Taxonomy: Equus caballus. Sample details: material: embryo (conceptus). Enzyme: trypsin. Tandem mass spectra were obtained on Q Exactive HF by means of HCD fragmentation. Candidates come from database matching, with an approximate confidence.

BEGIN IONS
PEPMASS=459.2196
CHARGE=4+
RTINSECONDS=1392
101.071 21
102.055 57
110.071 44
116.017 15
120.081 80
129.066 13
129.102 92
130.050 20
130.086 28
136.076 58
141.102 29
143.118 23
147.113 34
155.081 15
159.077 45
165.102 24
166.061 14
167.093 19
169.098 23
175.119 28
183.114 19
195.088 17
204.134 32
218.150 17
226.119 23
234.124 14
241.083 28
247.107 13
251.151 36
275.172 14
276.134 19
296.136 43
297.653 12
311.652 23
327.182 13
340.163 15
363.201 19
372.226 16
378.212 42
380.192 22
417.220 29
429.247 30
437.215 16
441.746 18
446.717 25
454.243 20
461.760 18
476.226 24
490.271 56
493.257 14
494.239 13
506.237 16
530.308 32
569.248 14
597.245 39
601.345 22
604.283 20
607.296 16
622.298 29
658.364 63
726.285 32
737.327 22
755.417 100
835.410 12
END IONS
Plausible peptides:
* IHEGC[Carbamidomethyl]EEPATH[Carbamidomethyl]NALAK | 65%
Observed mass: 1832.849 Da
Explained peaks: Imm-E = 102.06 | Imm-H = 110.07 | y1-H2O = 129.10 | y1-NH3 = 130.09 | y1 = 147.11 | y2 = 218.15 | b2 = 251.15 | y9+++ = 327.18 | b3 = 380.19 | b4 = 437.22 | y8++ = 441.75 | y9++ = 490.27 | a5 = 569.25 | b5 = 597.25 | b6 = 726.29